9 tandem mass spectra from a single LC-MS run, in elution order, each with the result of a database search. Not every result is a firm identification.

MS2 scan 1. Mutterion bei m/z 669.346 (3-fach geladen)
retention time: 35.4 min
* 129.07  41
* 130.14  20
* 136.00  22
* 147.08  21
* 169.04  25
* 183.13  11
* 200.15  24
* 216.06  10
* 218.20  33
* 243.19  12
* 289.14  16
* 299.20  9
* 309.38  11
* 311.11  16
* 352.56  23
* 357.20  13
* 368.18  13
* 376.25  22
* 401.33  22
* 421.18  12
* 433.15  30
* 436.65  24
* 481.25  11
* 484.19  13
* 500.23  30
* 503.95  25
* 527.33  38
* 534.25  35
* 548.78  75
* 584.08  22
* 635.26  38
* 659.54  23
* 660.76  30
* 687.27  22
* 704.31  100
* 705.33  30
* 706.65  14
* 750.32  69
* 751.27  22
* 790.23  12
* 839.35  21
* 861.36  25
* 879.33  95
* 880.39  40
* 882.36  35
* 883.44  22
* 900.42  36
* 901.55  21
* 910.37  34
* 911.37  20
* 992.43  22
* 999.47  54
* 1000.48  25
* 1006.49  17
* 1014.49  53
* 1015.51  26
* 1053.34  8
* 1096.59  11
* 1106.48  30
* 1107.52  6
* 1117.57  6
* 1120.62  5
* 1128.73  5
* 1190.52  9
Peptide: KALGNYGPVNIEDTTGSAAK, probability 0.99
Calculated monoisotopic mass: 2005.0116 Da
Share of listed intensity explained: 59%
Precursor neutral mass: 2005.016 Da
Order not fixed by the main ion series: K1-N5, Y6-G7
Peak assignments: [(147.08, "y1+"), (218.20, "y2+"), (289.14, "y3+"), (376.25, "y4+"), (433.15, "y5+"), (534.25, "y6+"), (635.26, "y7+"), (750.32, "y8+"), (879.33, "y9+"), (992.43, "y10+"), (1106.48, "y11+"), (484.19, "b5+"), (704.31, "b7+"), (352.56, "b7++"), (401.33, "b8++"), (900.42, "b9+"), (1014.49, "b10+"), (129.07, "y1-H2O+"), (861.36, "y9-H2O+"), (183.13, "b2-NH3+"), (687.27, "b7-NH3+"), (882.36, "b9-H2O+"), (200.15, "b2+ or y2-H2O+"), (136.00, "Y immonium"), (705.33, "b7+ 13C"), (751.27, "y8+ 13C"), (880.39, "y9+ 13C"), (901.55, "b9+ 13C"), (1015.51, "b10+ 13C"), (1107.52, "y11+ 13C")]

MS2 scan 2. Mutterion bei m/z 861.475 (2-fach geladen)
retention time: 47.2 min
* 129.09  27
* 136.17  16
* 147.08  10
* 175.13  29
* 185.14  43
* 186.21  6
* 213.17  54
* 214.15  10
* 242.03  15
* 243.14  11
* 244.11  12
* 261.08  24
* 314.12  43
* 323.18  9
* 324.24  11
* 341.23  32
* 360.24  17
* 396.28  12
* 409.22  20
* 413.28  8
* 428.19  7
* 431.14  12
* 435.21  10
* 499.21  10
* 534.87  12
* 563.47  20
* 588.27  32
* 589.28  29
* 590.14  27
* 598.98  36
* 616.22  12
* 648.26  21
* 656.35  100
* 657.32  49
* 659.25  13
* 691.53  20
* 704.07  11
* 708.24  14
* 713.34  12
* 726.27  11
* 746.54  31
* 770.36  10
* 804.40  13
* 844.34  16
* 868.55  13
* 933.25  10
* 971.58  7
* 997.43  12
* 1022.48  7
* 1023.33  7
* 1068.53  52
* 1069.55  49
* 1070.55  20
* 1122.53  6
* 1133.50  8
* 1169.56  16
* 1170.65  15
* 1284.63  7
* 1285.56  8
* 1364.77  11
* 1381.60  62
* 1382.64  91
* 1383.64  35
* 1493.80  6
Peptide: VLQPDTPTTLPQAVNK, probability 0.99
Calculated monoisotopic mass: 1720.9359 Da
Share of listed intensity explained: 47%
Precursor neutral mass: 1720.935 Da
Order not fixed by the main ion series: V1-L2, T8-L10, P11-Q12
Peak assignments: [(147.08, "y1+"), (261.08, "y2+"), (360.24, "y3+"), (431.14, "y4+"), (656.35, "y6+"), (971.58, "y9+"), (1068.53, "y10+"), (534.87, "y10++"), (1169.56, "y11+"), (1284.63, "y12+"), (1381.60, "y13+"), (691.53, "y13++"), (213.17, "b2+"), (341.23, "b3+"), (129.09, "y1-H2O+"), (244.11, "y2-NH3+"), (413.28, "y4-H2O+"), (1364.77, "y13-NH3+"), (746.54, "y14-H2O++"), (323.18, "b3-H2O+"), (324.24, "b3-NH3+"), (185.14, "a2+"), (657.32, "y6+ 13C"), (1170.65, "y11+ 13C")]

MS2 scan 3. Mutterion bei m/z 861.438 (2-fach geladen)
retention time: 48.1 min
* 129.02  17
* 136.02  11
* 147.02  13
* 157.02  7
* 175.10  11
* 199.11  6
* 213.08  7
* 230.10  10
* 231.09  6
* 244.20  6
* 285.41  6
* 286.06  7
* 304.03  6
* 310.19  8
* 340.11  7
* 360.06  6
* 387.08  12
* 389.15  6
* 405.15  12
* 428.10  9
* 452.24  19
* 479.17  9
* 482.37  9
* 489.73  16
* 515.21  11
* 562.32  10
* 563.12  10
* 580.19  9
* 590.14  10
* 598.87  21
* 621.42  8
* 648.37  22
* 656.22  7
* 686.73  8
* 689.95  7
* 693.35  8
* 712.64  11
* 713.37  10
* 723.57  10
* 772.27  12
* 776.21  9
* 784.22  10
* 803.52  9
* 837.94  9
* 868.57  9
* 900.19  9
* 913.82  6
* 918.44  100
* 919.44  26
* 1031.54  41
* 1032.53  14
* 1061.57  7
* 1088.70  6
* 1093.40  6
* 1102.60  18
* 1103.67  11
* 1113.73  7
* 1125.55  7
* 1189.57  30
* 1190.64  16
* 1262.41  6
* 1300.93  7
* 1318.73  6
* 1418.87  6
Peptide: SSETQSALGPALQAAYK, probability 0.99
Calculated monoisotopic mass: 1720.8632 Da
Share of listed intensity explained: 56%
Taxon: Xenopus laevis
Precursor neutral mass: 1720.861 Da
Order not fixed by the main ion series: G9-A11, Y16-K17
Peak assignments: [(310.19, "y2+"), (452.24, "y4+"), (580.19, "y5+"), (693.35, "y6+"), (918.44, "y9+"), (1031.54, "y10+"), (1102.60, "y11+"), (1189.57, "y12+"), (1418.87, "y14+"), (175.10, "b2+"), (304.03, "b3+"), (405.15, "b4+"), (129.02, "y1-H2O+"), (562.32, "y5-H2O+"), (157.02, "b2-H2O+"), (286.06, "b3-H2O+"), (387.08, "b4-H2O+"), (515.21, "b5-H2O+"), (1125.55, "b12-NH3+"), (147.02, "a2+ or y1+"), (136.02, "Y immonium"), (919.44, "y9+ 13C"), (1032.53, "y10+ 13C"), (1103.67, "y11+ 13C"), (1190.64, "y12+ 13C")]

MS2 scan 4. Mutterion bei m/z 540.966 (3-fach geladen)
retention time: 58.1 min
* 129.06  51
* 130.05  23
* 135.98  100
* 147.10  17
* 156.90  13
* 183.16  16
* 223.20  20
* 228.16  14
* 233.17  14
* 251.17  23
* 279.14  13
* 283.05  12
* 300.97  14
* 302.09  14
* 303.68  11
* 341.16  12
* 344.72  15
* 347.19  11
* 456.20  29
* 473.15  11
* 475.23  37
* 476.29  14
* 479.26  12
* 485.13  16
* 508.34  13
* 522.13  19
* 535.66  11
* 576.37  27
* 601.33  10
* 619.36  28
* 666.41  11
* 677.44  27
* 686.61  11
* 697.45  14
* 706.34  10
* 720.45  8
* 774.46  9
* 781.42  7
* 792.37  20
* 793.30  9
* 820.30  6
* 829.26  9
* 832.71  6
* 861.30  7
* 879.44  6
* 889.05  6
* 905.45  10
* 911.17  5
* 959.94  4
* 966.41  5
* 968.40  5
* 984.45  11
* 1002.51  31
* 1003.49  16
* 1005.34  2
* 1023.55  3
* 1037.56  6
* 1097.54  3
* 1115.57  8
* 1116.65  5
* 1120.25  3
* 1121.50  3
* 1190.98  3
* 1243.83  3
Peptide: YDVKLPLDTTGASLK, probability 0.99
Calculated monoisotopic mass: 1619.8770 Da
Share of listed intensity explained: 53%
Precursor neutral mass: 1619.876 Da
Order not fixed by the main ion series: Y1-D2, G11-A12, S13-L14
Peak assignments: [(147.10, "y1+"), (347.19, "y3+"), (475.23, "y5+"), (576.37, "y6+"), (677.44, "y7+"), (792.37, "y8+"), (905.45, "y9+"), (1002.51, "y10+"), (1115.57, "y11+"), (1243.83, "y12+"), (279.14, "b2+"), (619.36, "b5+"), (473.15, "b8++"), (129.06, "y1-H2O+"), (1097.54, "y11-H2O+"), (720.45, "y14-H2O++"), (601.33, "b5-H2O+"), (251.17, "a2+"), (135.98, "Y immonium"), (476.29, "y5+ 13C"), (793.30, "y8+ 13C"), (1003.49, "y10+ 13C"), (1116.65, "y11+ 13C")]

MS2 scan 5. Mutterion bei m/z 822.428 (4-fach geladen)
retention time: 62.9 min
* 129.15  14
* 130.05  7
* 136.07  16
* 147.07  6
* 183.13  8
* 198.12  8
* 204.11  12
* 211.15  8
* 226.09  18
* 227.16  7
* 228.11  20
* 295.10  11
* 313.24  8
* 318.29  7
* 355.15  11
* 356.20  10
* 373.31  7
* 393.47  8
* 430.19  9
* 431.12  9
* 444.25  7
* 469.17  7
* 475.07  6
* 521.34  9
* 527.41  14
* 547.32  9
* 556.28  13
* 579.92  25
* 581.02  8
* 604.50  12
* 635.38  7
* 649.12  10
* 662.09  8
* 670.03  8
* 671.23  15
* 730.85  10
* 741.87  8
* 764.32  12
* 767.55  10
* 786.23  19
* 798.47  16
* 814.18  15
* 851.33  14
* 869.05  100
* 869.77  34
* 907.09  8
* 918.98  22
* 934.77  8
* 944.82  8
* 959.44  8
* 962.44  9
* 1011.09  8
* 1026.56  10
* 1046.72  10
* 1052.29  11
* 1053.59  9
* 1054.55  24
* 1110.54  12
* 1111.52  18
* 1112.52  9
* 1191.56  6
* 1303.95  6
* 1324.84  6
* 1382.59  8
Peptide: INPFKAPEEPQSLVPQENSAGPGLHQAFVGK, probability 0.99
Calculated monoisotopic mass: 3285.6782 Da
Share of listed intensity explained: 37%
Precursor neutral mass: 3285.683 Da
Order not fixed by the main ion series: I1-N2, P3-A6, P7-E9, P10-S12, L13-V14, P15-E17, N18-A20, P22-L24, H25-Q26, A27-V29
Peak assignments: [(147.07, "y1+"), (204.11, "y2+"), (521.34, "y5+"), (786.23, "y7+"), (527.41, "y10++"), (1110.54, "y11+"), (1382.59, "y14+"), (869.05, "y17++"), (579.92, "y17+++"), (228.11, "b2+"), (671.23, "b6+"), (1026.56, "b9+"), (670.03, "b12++"), (129.15, "y1-H2O+"), (211.15, "b2-NH3+"), (444.25, "a4+"), (1053.59, "y10+ or b19++")]

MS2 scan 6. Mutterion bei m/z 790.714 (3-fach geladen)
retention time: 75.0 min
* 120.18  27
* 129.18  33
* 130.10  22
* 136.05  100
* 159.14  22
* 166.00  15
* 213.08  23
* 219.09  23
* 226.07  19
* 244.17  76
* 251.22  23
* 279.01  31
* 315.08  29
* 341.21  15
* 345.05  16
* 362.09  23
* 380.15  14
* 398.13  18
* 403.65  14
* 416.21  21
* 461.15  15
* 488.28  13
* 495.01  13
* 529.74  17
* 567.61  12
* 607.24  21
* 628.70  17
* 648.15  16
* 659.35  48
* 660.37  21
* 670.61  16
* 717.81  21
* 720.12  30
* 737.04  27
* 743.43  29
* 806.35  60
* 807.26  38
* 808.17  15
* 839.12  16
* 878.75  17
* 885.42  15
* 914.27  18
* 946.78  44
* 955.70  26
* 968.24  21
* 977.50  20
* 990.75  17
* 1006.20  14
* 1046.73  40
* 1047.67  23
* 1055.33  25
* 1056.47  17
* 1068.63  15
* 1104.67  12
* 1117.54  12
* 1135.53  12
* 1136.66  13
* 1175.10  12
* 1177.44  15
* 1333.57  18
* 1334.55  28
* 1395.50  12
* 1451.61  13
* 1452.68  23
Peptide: YDTVLREEESGDGLFGWTAPK, probability 0.99
Calculated monoisotopic mass: 2369.1176 Da
Share of listed intensity explained: 49%
Taxon: Xenopus laevis
Precursor neutral mass: 2369.120 Da
Order not fixed by the main ion series: Y1-D2, L5-E9, S10-G13, G16-W17, P20-K21
Peak assignments: [(244.17, "y2+"), (315.08, "y3+"), (416.21, "y4+"), (659.35, "y6+"), (806.35, "y7+"), (403.65, "y7++"), (946.78, "y17++"), (1046.73, "y19++"), (279.01, "b2+"), (380.15, "b3+"), (1135.53, "b9+"), (1451.61, "b13+"), (129.18, "y1-H2O+"), (226.07, "y2-H2O+"), (398.13, "y4-H2O+"), (362.09, "b3-H2O+"), (461.15, "b4-H2O+"), (1117.54, "b9-H2O+"), (120.18, "F immonium"), (136.05, "Y immonium"), (159.14, "W immonium"), (660.37, "y6+ 13C"), (807.26, "y7+ 13C")]

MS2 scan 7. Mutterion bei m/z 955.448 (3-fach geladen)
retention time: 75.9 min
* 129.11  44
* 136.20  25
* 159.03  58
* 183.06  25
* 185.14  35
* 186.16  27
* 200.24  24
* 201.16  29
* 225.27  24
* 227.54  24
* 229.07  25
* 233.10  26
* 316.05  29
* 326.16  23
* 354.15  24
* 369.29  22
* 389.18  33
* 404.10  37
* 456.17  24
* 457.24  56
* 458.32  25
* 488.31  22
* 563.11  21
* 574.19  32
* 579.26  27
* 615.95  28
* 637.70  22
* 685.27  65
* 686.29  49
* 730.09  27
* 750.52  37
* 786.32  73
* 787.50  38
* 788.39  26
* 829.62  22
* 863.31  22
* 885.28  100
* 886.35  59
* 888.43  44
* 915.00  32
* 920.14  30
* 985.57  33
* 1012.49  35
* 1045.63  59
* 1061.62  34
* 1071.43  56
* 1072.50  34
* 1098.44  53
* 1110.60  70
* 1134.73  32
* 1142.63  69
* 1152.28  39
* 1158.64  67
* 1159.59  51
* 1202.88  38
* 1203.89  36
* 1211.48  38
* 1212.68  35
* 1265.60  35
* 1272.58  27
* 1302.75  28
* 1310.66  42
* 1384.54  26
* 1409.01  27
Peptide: SHEYGSTTSDSLWDSLNVVTGGNPNVK, probability 0.90
Calculated monoisotopic mass: 2863.3260 Da
Share of listed intensity explained: 29%
Precursor neutral mass: 2863.322 Da
Order not fixed by the main ion series: S1-E3, Y4-G5, S6-T8, S9-S11, L12-S15, N17-V18, G21-N23, P24-K27
Peak assignments: [(457.24, "y4+"), (685.27, "y7+"), (786.32, "y8+"), (885.28, "y9+"), (1098.44, "y11+"), (1211.48, "y12+"), (354.15, "b3+"), (574.19, "b5+"), (863.31, "b8+"), (1152.28, "b11+"), (229.07, "y2-NH3+ or y4++"), (159.03, "W immonium"), (787.50, "y8+ 13C"), (886.35, "y9+ 13C")]

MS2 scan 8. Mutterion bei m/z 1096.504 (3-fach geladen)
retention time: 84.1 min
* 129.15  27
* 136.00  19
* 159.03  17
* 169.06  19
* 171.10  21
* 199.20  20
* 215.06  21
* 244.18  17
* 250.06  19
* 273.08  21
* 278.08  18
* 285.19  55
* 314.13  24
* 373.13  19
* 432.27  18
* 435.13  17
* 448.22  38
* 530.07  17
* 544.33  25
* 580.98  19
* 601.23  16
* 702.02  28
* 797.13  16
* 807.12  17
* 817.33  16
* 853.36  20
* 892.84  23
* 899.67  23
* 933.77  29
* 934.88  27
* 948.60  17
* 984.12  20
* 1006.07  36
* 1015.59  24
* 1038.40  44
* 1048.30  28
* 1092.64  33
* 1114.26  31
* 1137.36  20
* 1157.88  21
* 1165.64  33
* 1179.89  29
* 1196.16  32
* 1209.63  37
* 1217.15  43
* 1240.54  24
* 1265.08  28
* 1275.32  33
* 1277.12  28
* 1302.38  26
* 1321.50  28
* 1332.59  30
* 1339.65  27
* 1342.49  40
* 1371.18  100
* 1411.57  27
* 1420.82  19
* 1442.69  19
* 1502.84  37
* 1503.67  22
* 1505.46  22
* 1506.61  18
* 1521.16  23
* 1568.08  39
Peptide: AVNYVGAGTVEFIMDSKHNFYFM(ox)EMNTR, probability 0.55 or AVNYVGAGTVEFIMDSKHNFYFMEM(ox)NTR, probability 0.35
Precursor neutral mass: 3286.490 Da
Peak assignments (first sequence): [(797.13, "y6+"), (1505.46, "y11+"), (817.33, "y12++"), (984.12, "y15++"), (1114.26, "y17++"), (1342.49, "y22++"), (1371.18, "y23++"), (1420.82, "y24++"), (171.10, "b2+"), (285.19, "b3+"), (448.22, "b4+"), (1321.50, "b13+"), (373.13, "y3-NH3+"), (136.00, "Y immonium")]

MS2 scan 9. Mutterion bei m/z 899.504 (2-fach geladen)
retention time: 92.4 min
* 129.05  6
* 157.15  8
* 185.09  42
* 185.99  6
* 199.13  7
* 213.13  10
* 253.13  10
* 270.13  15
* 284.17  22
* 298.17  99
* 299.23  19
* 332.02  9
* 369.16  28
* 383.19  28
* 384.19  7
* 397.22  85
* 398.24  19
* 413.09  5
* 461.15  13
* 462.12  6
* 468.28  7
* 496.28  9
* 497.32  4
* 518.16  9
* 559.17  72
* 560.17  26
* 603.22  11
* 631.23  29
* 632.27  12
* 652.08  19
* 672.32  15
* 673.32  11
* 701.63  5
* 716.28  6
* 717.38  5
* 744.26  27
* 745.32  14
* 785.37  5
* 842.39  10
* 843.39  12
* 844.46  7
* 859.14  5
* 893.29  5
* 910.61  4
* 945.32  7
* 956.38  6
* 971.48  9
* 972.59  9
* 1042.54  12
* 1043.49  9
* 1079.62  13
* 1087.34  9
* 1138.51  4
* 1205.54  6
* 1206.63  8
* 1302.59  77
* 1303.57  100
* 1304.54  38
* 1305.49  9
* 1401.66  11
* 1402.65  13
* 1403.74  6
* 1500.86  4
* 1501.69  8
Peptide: ALIVVPYAEGIIPDEAK, probability 0.99
Calculated monoisotopic mass: 1796.9924 Da
Share of listed intensity explained: 55%
Precursor neutral mass: 1796.993 Da
Order not fixed by the main ion series: A1-L2, P13-K17
Peak assignments: [(559.17, "y5+"), (672.32, "y6+"), (785.37, "y7+"), (842.39, "y8+"), (971.48, "y9+"), (1042.54, "y10+"), (1205.54, "y11+"), (603.22, "y11++"), (1302.59, "y12+"), (652.08, "y12++"), (1401.66, "y13+"), (701.63, "y13++"), (1500.86, "y14+"), (185.09, "b2+"), (298.17, "b3+"), (397.22, "b4+"), (496.28, "b5+"), (956.38, "b9+"), (129.05, "y1-H2O+"), (157.15, "a2+"), (270.13, "a3+"), (369.16, "a4+"), (468.28, "a5+"), (398.24, "b4+ 13C"), (497.32, "b5+ 13C"), (560.17, "y5+ 13C"), (1043.49, "y10+ 13C")]

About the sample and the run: The sample material stems from Xenopus laevis. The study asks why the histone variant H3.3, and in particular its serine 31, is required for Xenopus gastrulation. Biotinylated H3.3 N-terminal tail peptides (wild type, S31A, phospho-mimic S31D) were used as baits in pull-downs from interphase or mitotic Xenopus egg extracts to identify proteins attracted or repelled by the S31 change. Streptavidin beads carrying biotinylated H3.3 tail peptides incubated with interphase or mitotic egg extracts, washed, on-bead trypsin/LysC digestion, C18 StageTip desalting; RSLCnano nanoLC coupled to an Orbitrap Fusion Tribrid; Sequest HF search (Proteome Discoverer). Conditions of this sample: material: egg extract; extract: biotinylated H3.3 N-terminal tail peptide pull-down, streptavidin beads. The peptides result from digestion with trypsin. Fragmentation: HCD. Fragment m/z values are accurate only to about 0.5.